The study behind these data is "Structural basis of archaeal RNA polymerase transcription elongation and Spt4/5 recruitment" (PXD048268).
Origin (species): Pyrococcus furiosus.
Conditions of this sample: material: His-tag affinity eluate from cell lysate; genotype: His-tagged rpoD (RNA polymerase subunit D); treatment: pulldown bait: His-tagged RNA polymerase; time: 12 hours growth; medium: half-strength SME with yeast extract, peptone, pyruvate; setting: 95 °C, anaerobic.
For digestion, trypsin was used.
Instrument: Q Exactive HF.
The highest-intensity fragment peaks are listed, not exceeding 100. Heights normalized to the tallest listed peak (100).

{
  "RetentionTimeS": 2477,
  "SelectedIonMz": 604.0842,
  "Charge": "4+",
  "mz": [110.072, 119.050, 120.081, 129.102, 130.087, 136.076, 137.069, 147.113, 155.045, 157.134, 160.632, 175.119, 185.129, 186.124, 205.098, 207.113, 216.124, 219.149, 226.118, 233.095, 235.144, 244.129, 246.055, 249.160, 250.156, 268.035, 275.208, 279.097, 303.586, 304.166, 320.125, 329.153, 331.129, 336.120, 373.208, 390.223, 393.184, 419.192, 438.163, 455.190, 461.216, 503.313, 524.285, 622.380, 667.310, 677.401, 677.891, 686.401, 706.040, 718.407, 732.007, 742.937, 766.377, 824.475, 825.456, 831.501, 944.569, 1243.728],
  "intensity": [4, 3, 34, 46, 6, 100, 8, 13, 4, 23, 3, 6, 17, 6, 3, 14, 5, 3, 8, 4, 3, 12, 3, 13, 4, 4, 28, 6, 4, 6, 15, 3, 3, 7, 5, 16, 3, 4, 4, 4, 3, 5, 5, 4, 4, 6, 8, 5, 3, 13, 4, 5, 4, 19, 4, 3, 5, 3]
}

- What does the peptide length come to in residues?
  The peptide is 22 residues long.

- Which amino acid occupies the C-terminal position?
  The residue is lysine (K).

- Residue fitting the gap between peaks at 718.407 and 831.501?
  The difference is 113.094, which corresponds to leucine or isoleucine (L/I), residue mass 113.084.

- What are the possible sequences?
  LAYDGFVYIQNGKLLSGAIDKK [secure]

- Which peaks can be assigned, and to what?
  136.076: imm Y, 129.102: y_1-H2O, 120.081: imm F, 275.208: y_2, 157.134: a_2, 824.475: y_15^2, 185.129: b_2, 320.125: int(DGF), 718.407: y_7, 147.113: y_1, 244.129: int(DK), 677.891: y_13-NH3^2, 336.120: int(YDG), 304.166: int(GFV), 677.401: y_13-H2O^2, 130.087: y_1-NH3, 279.097: int(YD), 186.124: int(GK), 373.208: y_3-NH3, 944.569: y_9, 503.313: y_4, 686.401: y_13^2, 742.937: y_14^2, 667.310: b_6, 622.380: y_12^2, 419.192: int(DGFV), 766.377: b_7, 831.501: y_8, 1243.728: y_12, 205.098: int(GF)

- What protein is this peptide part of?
  DNA-directed RNA polymerase subunit Rpo1N (rpoA1, A0A5C0XPL7), residues 604 to 625; it is shared, with other genes numbering 1.